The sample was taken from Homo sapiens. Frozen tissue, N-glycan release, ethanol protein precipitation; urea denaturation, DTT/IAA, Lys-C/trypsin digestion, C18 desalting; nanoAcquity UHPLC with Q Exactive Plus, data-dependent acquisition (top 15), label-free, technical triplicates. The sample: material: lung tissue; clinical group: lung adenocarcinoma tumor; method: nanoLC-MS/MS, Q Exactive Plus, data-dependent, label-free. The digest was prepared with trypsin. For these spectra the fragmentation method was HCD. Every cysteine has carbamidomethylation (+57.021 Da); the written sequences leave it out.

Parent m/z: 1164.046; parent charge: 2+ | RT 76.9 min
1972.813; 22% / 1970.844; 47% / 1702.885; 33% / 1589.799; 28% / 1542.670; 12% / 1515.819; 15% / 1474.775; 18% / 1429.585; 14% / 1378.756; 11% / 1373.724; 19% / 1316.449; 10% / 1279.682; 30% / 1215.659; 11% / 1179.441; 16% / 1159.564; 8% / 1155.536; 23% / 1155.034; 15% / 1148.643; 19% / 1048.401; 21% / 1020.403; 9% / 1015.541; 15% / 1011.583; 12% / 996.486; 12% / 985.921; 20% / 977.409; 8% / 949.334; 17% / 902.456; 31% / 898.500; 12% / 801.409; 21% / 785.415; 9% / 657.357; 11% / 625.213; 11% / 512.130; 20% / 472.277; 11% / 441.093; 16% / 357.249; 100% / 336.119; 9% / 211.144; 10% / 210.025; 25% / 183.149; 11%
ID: YGN(+0.98)MTEDHVMHLLQNADPLK
Confidence: 0.99
Modified residues: deamidation on N3; Monoisotopic mass: 2326.0722 Da; Explained intensity: 62%; Bonds covered: 11 of 19; Observed mass: 2326.077 Da
Ion assignments:
183.149,int(PL-CO)
211.144,int(PL)
336.119,b3+
357.249,y3+
472.277,y4+
657.357,y6+
785.415,y7+
898.500,y8+
949.334,b8+
977.409,b17-NH3++
985.921,b17++
996.486,y17++
1011.583,y9+
1020.403,a9+
1048.401,b9+
1148.643,y10+
1155.034,parent-H2O++
1155.536,parent-NH3++
1179.441,b10+
1279.682,y11+
1378.756,y12+
1429.585,b12+
1515.819,y13+
1542.670,b13+
1970.844,b17+